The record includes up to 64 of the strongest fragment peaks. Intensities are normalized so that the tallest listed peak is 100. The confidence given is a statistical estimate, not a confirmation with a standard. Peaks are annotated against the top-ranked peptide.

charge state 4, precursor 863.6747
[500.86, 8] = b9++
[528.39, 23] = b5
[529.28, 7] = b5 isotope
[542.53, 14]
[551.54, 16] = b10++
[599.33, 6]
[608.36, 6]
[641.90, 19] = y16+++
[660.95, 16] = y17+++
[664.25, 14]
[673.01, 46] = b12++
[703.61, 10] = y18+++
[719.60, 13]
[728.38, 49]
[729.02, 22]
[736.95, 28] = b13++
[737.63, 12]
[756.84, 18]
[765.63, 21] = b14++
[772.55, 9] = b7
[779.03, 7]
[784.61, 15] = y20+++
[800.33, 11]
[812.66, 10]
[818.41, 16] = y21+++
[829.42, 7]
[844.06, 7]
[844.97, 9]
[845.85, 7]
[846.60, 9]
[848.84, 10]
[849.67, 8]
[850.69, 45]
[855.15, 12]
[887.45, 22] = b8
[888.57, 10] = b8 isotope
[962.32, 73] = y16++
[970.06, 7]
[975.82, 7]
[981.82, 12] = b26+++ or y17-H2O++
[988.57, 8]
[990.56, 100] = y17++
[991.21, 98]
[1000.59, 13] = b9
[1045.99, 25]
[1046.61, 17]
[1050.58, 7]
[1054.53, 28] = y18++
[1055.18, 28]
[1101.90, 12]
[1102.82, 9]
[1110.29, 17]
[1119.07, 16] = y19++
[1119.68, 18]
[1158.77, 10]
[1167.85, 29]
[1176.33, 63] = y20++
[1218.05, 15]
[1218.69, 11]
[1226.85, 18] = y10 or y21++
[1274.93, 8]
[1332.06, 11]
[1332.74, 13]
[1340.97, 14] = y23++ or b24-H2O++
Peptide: RTVGNPFDLTNEQGPQVDQEQTDKIMSYIK [good]
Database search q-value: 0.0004

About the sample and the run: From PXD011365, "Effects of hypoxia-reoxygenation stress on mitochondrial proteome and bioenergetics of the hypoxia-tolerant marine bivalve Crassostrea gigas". Source organism: Magallana gigas. Gill mitochondria isolated; total proteins separated by 1D PAGE and in-gel trypsin digested (LTQ Orbitrap Classic), or phosphoproteins enriched with Pro-Q Diamond, short 1D PAGE cleanup, in-gel digestion, StageTips; C18 nanoLC, data-dependent CID MS/MS on LTQ Orbitrap Velos. Sample details: material: gill mitochondria. Enzyme: trypsin. Fragmentation was done with CID. The fragment scans are low resolution (about ±0.5 m/z).